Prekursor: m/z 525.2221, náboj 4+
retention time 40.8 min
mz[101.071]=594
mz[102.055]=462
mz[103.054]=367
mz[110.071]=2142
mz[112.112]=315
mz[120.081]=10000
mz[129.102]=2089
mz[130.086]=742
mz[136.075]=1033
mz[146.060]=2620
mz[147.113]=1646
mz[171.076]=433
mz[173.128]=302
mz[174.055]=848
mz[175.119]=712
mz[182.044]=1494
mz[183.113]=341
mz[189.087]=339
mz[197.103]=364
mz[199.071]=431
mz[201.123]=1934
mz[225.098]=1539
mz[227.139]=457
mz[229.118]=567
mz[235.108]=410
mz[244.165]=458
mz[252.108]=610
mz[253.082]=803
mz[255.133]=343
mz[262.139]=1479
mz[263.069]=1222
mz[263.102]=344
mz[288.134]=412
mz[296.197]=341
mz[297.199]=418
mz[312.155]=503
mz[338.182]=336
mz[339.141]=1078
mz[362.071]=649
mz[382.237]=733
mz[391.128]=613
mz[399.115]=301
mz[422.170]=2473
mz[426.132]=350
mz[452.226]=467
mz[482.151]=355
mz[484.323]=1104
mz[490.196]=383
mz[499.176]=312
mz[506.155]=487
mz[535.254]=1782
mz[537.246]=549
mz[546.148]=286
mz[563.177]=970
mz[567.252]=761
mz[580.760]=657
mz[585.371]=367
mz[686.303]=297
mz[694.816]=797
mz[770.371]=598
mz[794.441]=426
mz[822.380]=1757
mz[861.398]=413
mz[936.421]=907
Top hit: DM[+15.9949]QDGFDISHNPW[+3.9949]IC[+57.0215]DK (high, 90%)
PTMs: oxidation on M2, oxidation to kynurenine on W13 and carbamidomethylation on C15
Chemical formula: C88H128N24O32S2
Monoisotopic mass: 2096.8568 Da
Error: +1.2 ppm
Backbone bonds with an ion: 13 of 16
Species: Mus musculus
Observed mass: 2096.859 Da
Order not fixed by the main ion series: D1-M2, D7-I8, P12-W13
What each peak is: y1+ at 147.113, y2+ at 262.139, y3+ at 422.170, y4+ at 535.254, y6+ at 822.380, y7+ at 936.421, y8++ at 537.246, y9++ at 580.760, y11++ at 694.816, b2+ at 263.069, b3+ at 391.128, b4+ at 506.155, b5+ at 563.177, y1-H2O+ at 129.102, y1-NH3+ at 130.086, y11-NH3++ at 686.303, b2-CH4SO+ at 199.071, b5-CH4SO+ at 499.176, b5-NH3+ at 546.148, int. IS-CO at 173.128, int. IS-H2O at 183.113, int. SH-CO at 197.103, int. IS at 201.123, int. SH at 225.098, int. DI at 229.118, int. FD-CO at 235.108, int. HN at 252.108, int. FD at 263.102, int. PW[+3.9949] at 288.134, int. ISH at 338.182, int. SHN at 339.141, int. ISHN at 452.226, imm(Q) at 101.071, imm(H) at 110.071, imm(F) at 120.081

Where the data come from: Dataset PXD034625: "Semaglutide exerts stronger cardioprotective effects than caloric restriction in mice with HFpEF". The sample comes from Mus musculus. Aged female mice were fed a high-fat diet with angiotensin II infusion to model HFpEF, then treated with semaglutide, vehicle or pair feeding, and compared with chow controls. Left ventricle and plasma proteomes were measured. Experimental condition: material: blood plasma. Protease: trypsin. Method used for fragmentation: HCD.